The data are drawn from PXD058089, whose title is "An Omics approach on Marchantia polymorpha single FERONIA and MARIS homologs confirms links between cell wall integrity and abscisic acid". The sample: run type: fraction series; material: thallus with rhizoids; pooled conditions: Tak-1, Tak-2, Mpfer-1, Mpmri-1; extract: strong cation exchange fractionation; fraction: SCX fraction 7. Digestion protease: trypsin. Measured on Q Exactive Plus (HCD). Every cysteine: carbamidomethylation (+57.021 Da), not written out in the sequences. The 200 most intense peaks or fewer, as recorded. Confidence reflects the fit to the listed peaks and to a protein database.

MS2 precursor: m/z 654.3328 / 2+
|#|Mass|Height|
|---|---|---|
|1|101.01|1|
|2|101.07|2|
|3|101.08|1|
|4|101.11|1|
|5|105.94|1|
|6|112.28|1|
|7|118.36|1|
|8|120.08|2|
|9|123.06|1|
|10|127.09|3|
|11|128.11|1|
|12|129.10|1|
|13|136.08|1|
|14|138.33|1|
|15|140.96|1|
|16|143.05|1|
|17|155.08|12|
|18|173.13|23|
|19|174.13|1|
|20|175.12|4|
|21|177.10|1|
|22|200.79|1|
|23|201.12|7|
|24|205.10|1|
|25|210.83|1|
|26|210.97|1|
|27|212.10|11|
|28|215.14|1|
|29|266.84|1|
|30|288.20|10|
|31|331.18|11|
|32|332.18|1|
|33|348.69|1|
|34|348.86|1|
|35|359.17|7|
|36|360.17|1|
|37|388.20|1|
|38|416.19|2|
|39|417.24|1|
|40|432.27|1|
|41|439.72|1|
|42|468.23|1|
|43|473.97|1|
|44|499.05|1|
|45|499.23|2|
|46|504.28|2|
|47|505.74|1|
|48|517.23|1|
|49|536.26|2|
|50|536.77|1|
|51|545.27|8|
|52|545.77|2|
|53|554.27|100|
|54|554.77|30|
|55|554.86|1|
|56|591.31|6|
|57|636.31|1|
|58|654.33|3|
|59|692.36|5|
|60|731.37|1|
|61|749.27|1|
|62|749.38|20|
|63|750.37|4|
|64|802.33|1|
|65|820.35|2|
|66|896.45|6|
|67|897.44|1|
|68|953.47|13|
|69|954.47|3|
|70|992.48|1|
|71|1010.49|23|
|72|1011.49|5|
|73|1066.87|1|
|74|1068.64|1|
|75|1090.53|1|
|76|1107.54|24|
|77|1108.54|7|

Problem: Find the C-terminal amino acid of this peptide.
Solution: That is arginine (R).

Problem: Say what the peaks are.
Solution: 175.12 y1+, 288.20 y2+, 417.24 y3+, 504.28 y4+, 591.31 y5+, 692.36 y6+, 749.38 y7+, 896.45 y8+, 953.47 y9+, 1010.49 y10+, 1107.54 y11+, 554.27 y11++, 201.12 b2+, 731.37 y7-H2O+, 439.72 y8-H2O++, 468.23 y9-H2O++, 992.48 y10-H2O+, 545.27 y11-H2O++, 173.13 a2+, 654.33 p++, 127.09 internal PG-CO, 155.08 internal PG, 212.10 internal PGG, 359.17 internal PGGF, 416.19 internal PGGFG, 120.08 imm. F, 174.13 a2+ isotope, 360.17 internal PGGF isotope, 545.77 y11-H2O++ isotope, 554.77 y11++ isotope, 750.37 y7+ isotope, 954.47 y9+ isotope, 1011.49 y10+ isotope, 1108.54 y11+ isotope

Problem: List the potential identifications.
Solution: TVPGGFGTSSEIR
Reliability: almost certain

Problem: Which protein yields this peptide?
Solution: Sec16 Sec23-binding domain-containing protein (AXG93_4259s1040, A0A176WS05), residues 432 to 444 (other genes whose proteins hold it: 1).

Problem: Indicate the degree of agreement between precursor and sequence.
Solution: Theoretical m/z = 654.3331, thus error = -0.5 ppm.

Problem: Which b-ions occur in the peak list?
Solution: b2.